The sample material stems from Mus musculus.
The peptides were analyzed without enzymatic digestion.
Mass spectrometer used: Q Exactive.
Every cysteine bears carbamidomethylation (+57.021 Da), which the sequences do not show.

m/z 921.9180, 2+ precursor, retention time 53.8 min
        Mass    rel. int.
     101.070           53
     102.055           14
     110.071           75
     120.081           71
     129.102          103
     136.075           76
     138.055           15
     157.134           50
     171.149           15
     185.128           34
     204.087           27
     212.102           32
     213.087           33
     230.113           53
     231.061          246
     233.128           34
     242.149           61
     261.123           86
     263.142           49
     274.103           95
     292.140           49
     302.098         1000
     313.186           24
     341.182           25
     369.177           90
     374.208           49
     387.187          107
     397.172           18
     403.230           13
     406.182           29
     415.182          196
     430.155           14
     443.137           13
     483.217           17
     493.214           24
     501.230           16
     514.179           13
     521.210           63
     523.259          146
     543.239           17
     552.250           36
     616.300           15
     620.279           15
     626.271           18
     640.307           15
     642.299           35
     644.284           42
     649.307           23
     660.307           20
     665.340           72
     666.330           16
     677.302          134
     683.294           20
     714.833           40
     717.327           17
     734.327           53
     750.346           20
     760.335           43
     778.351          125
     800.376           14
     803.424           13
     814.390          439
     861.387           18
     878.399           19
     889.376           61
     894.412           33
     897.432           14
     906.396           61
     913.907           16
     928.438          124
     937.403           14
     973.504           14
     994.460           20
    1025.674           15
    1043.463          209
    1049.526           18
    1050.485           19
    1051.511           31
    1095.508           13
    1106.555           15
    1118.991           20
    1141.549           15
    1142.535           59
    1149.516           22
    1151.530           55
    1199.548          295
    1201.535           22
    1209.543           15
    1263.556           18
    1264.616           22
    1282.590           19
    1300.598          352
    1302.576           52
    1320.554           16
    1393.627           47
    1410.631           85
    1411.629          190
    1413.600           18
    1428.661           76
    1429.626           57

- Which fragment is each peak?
  101.070: imm(Q) | 110.071: imm(H) | 136.075: imm(Y) | 157.134: int AI-CO | 185.128: int AI | 212.102: int NP | 230.113: int QT | 231.061: b_2 | 233.128: int PY-CO | 242.149: int IQ | 261.123: int PY | 263.142: y_2 | 274.103: a_3 | 292.140: int PGH | 302.098: b_3 | 313.186: int AIQ | 374.208: int PYI | 387.187: a_4 | 397.172: b_4-H2O | 406.182: int NPGH | 415.182: b_4 | 523.259: y_4 | 543.239: b_5 | 626.271: b_6-H2O | 644.284: b_6 | 660.307: y_5 | 665.340: int PGHPYI | 683.294: b_7-H2O | 714.833: y_13^2 | 800.376: b_8 | 814.390: y_7 | 928.438: y_8 | 1043.463: y_9 | 1142.535: y_10 | 1199.548: y_11 | 1282.590: y_12-H2O | 1300.598: y_12 | 1302.576: b_13-H2O | 1410.631: y_13-H2O | 1411.629: y_13-NH3 | 1428.661: y_13

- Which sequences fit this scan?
  DDAIQTGVDNPGHPYIM
Certainty: 99%

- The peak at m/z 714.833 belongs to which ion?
  The peak at m/z 714.833 is y_13^2: the last 13 residues (QTGVDNPGHPYIM), charge 2+.